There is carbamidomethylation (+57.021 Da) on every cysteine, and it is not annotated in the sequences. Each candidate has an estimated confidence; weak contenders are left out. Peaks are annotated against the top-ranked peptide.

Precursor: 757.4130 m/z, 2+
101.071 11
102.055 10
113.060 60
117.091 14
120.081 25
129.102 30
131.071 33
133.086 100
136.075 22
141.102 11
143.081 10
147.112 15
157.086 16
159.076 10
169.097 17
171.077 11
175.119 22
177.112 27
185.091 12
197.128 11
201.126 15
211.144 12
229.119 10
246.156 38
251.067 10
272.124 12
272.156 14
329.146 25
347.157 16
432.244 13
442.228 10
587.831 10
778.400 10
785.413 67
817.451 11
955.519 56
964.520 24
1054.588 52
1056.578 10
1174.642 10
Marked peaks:
* 175.119 = y1 +R
* 246.156 = y2 +A
* 785.413 = y7
* 955.519 = y9 +GL
* 1054.588 = y10 +V
* 347.157 = b4
* 171.077 = b2-H2O
* 272.124 = b3-H2O
* 329.146 = b4-H2O
* 442.228 = b5-H2O
* 102.055 = imm(E)
Peptide: STTGIVGLPVVEDAR (high, 90%)
Modified residues: none
Molecular formula: C65H112N18O23
Calculated mass: 1512.8148 Da
Explained intensity: 36%
Bonds covered: 6 of 14
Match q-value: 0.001
Protein match: Uncharacterized protein (D9Q98_009013, A0A9D4YTR0)
Protein positions: 37-51

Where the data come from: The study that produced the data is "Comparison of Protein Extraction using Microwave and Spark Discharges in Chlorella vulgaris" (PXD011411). Biological source: Chlorella vulgaris. The sample: material: whole cells; treatment: spark discharge; extract: pellet; time: directly processed. Digestion enzyme: trypsin. Tandem mass spectra were obtained on Q Exactive by means of HCD fragmentation.